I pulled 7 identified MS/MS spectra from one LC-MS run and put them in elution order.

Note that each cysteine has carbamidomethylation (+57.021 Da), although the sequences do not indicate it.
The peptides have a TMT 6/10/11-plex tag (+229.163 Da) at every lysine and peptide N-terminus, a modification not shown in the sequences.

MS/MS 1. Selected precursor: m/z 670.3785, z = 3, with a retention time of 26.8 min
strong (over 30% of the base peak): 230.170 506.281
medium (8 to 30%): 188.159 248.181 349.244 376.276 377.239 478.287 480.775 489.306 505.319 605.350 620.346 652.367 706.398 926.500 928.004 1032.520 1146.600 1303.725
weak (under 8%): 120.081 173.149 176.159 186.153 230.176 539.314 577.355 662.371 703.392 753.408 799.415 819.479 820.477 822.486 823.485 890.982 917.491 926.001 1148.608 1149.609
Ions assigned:
* 376.276 = y1
* 505.319 = y2
* 620.346 = y3
* 489.306 = y4 2+
* 1303.725 = y7
* 652.367 = y7 2+
* 377.239 = b1
* 506.281 = b2
* 605.350 = b3
* 706.398 = b4
* 917.491 = b6
* 1032.520 = b7
* 349.244 = a1
* 478.287 = a2
* 577.355 = a3
* 799.415 = internal PNDKD
* 120.081 = immonium F
* 230.170 = intact tag
Proposed peptides:
- FEVTPNDKDEK (confidence 0.99)
Chemical formula: C81[13C]12H148N17[15N]3O28 | Intensity explained: 66% | Backbone bonds with an ion: 9 of 10

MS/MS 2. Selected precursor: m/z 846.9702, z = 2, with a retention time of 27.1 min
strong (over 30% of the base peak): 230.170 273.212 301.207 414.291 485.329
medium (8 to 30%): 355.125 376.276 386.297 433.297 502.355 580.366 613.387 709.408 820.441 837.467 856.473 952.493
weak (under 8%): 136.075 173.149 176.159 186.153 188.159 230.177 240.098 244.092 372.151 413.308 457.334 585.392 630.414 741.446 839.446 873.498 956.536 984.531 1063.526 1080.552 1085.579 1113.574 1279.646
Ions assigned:
* 376.276 = y1
* 433.297 = y2
* 580.366 = y3
* 709.408 = y4
* 837.467 = y5
* 952.493 = y6
* 1080.552 = y7
* 1279.646 = y9
* 301.207 = b1
* 414.291 = b2
* 485.329 = b3
* 613.387 = b4
* 741.446 = b5
* 856.473 = b6
* 984.531 = b7
* 1113.574 = b8
* 820.441 = y5-NH3
* 1063.526 = y7-NH3
* 839.446 = b6-NH3
* 273.212 = a1
* 386.297 = a2
* 457.334 = a3
* 585.392 = a4
* 956.536 = a7
* 1085.579 = a8
* 244.092 = internal QD
* 372.151 = internal QQD
* 230.170 = intact tag
Proposed peptides:
- AIAQQDQEFGK (confidence 0.99)
Chemical formula: C69[13C]8H123N17[15N]2O23 | Intensity explained: 89% | Backbone bonds with an ion: 10 of 10 | From protein: Tankyrase 1 binding protein 1 (Tnks1bp1, D3ZF26)

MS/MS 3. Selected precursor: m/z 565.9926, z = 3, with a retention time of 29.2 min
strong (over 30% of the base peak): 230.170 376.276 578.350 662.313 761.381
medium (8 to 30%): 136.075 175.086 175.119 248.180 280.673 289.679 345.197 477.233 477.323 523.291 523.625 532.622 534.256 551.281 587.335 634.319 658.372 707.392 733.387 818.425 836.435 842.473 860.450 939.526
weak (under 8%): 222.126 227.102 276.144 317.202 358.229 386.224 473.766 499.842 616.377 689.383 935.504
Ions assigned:
* 175.119 = y1
* 616.377 = y5
* 842.473 = y7
* 939.526 = y8
* 358.229 = b1
* 587.335 = b4
* 658.372 = b5
* 230.170 = intact tag
Proposed peptides:
- QAGTAVPPEVQTLR (confidence 0.90)
Chemical formula: C71[13C]4H127N20[15N]O23 | Intensity explained: 20% | Backbone bonds with an ion: 7 of 13 | From protein: Coiled-coil domain-containing protein 22 (Ccdc22, P86182)

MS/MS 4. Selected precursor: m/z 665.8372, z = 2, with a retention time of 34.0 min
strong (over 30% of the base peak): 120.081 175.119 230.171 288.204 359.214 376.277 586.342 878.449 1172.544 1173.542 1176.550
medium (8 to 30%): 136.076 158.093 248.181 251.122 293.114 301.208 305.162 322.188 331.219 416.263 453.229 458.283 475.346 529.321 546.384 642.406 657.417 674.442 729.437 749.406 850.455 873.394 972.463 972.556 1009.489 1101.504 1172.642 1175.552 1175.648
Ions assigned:
* 175.119 = y1
* 322.188 = y2
* 453.229 = y3
* 873.394 = y6
* 972.463 = y7
* 359.214 = b1
* 458.283 = b2
* 586.342 = b3
* 749.406 = b4
* 878.449 = b5
* 1009.489 = b6
* 158.093 = y1-NH3
* 305.162 = y2-NH3
* 331.219 = a1
* 850.455 = a5
* 293.114 = internal YE
* 120.081 = immonium F
* 136.076 = immonium Y
* 230.171 = intact tag
Proposed peptides:
- EVQYEMFR (confidence 0.99)
Chemical formula: C57[13C]4H92N13[15N]O17S | Intensity explained: 61% | Backbone bonds with an ion: 7 of 7 | From protein: Teneurin-2 (Tenm2, Q9R1K2)

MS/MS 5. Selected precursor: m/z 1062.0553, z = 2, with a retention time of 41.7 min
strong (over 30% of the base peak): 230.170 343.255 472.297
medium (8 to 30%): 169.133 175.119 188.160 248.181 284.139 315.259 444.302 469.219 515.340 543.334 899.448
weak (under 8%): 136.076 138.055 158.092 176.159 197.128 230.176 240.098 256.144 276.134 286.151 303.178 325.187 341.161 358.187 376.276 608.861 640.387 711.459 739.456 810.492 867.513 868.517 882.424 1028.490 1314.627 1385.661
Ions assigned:
* 175.119 = y1
* 303.178 = y2
* 899.448 = y7
* 1028.490 = y8
* 343.255 = b1
* 472.297 = b2
* 543.334 = b3
* 640.387 = b4
* 739.456 = b5
* 810.492 = b6
* 867.513 = b7
* 158.092 = y1-NH3
* 286.151 = y2-NH3
* 882.424 = y7-NH3
* 315.259 = a1
* 444.302 = a2
* 515.340 = a3
* 711.459 = a5
* 169.133 = internal PV-CO
* 197.128 = internal PV
* 256.144 = internal PW-CO
* 284.139 = internal PW
* 325.187 = internal PVAG
* 341.161 = internal PWG
* 469.219 = internal PWGQ
* 230.170 = intact tag
* 868.517 = b7 isotope
Proposed peptides:
- LEAPVAGVEEPWGQQQR (confidence 0.99)
Chemical formula: C91[13C]4H148N25[15N]O29 | Intensity explained: 83% | Backbone bonds with an ion: 11 of 16 | From protein: Protein HEXIM1 (Hexim1, Q5M9G1)

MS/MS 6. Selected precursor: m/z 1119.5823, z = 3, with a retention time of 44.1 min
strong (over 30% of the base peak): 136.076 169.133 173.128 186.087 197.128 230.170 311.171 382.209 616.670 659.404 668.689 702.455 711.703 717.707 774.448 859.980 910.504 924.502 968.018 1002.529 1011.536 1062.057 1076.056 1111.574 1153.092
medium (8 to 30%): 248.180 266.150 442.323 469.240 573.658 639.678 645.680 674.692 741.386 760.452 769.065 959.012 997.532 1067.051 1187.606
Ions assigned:
* 702.455 = b2
* 659.404 = b5 2+
* 774.448 = b7 2+
* 859.980 = b9 2+
* 924.502 = b10 2+
* 968.018 = b11 2+
* 1011.536 = b12 2+
* 1076.056 = b13 2+
* 1111.574 = b14 2+
* 959.012 = b11-H2O 2+
* 1002.529 = b12-H2O 2+
* 1067.051 = b13-H2O 2+
* 1153.092 = b15-H2O 2+
* 169.133 = internal PV-CO
* 186.087 = internal NA
* 197.128 = internal PV
* 311.171 = internal PVN
* 382.209 = internal PVNA
* 136.076 = immonium Y
* 230.170 = intact tag
Proposed peptides:
- KDKEETEGNESSEATSPVNAIYSLA (confidence 0.90)
Chemical formula: C135[13C]12H237N32[15N]3O53 | Intensity explained: 65% | Backbone bonds with an ion: 9 of 24 | From protein: Neurofascin (Nfasc, P97685)

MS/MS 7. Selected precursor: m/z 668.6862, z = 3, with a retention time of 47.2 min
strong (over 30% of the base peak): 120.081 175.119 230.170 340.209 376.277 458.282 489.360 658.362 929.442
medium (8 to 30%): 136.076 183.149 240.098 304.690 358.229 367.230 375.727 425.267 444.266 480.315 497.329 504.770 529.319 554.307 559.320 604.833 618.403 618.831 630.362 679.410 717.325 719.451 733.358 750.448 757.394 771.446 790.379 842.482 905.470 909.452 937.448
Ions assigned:
* 175.119 = y1
* 559.320 = y5
* 630.362 = y6
* 905.470 = y9
* 458.282 = b2
* 529.319 = b3
* 658.362 = b4
* 771.446 = b5
* 842.482 = b6
* 230.170 = intact tag
Proposed peptides:
- DLAELAEQSSTAAELAR (confidence 0.99)
Chemical formula: C81[13C]4H143N22[15N]O32 | Intensity explained: 34% | Backbone bonds with an ion: 9 of 16

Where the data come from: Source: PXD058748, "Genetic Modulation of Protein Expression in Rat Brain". This one is from Rattus norvegicus. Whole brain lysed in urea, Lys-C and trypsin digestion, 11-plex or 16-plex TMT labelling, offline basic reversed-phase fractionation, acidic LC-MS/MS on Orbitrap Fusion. Conditions of this sample: material: whole brain. Proteolysis: trypsin. The instrument in this experiment was Orbitrap Fusion; ions were fragmented by HCD.